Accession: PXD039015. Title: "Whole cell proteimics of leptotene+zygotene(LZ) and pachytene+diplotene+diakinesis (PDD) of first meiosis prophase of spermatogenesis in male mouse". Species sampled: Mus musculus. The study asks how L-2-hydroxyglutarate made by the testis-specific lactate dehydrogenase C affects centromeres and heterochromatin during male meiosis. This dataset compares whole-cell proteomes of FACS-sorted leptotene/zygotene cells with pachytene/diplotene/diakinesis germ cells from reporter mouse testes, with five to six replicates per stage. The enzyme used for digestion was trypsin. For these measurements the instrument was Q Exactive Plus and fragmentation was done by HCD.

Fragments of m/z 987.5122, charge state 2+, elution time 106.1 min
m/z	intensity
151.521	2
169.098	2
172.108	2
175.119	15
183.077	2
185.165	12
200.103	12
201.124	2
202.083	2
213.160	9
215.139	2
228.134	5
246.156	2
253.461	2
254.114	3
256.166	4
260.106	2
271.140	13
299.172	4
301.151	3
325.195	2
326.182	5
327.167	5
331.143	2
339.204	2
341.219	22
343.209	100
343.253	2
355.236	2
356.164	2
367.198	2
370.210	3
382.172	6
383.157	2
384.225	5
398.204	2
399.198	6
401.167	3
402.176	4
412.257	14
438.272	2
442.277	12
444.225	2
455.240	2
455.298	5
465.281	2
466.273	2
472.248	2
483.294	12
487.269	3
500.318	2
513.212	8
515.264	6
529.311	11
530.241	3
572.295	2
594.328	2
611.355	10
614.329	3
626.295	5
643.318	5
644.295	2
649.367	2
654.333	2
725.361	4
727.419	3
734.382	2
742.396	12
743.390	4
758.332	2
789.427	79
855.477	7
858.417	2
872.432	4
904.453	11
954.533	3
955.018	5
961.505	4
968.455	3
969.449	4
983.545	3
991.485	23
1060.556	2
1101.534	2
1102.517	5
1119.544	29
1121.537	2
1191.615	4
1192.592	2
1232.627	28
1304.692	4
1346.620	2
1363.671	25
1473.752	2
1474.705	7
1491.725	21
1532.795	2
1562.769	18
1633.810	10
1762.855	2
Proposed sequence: LVQAAQMLQSDPYSVPAR (0.99)
Mods: none
Calculated mass: 1973.0040 Da
Error: +2.9 ppm
Matched intensity: 78%
Cleavages seen: 15 of 17
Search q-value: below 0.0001
Protein match: Vinculin (Vcl, Q64727)
Species: Mus musculus
Neutral mass: 1973.010 Da
What each peak is: y3 = 343.21, y7 = 789.43, y10 = 1119.54, y11 = 1232.63, y12 = 1363.67, y9 = 991.49, b3 = 341.22, y13 = 1491.73, y14 = 1562.77, y1 = 175.12, b4 = 412.26, internal QAA = 271.14, b7 = 742.40, a2 = 185.17, b5 = 483.29, y4 = 442.28, internal QA = 200.10, y8 = 904.45, y5 = 529.31, b6 = 611.36, y15 = 1633.81, b2 = 213.16, y13-NH3 = 1474.71, b8 = 855.48, internal QAAQ = 399.20, y3-NH3 = 326.18, y10-NH3 = 1102.52, internal VQ = 228.13, a5 = 455.30, internal VQA = 299.17, b7-NH3 = 725.36, y16-H2O^2 = 872.43, internal VQAA = 370.21, b9 = 983.55, y2 = 246.16, b6-NH3 = 594.33, b5-NH3 = 466.27, y10-H2O = 1101.53, internal QM = 260.11, internal AQM = 331.14, internal PA = 169.10, internal QA-CO = 172.11, b5-H2O = 465.28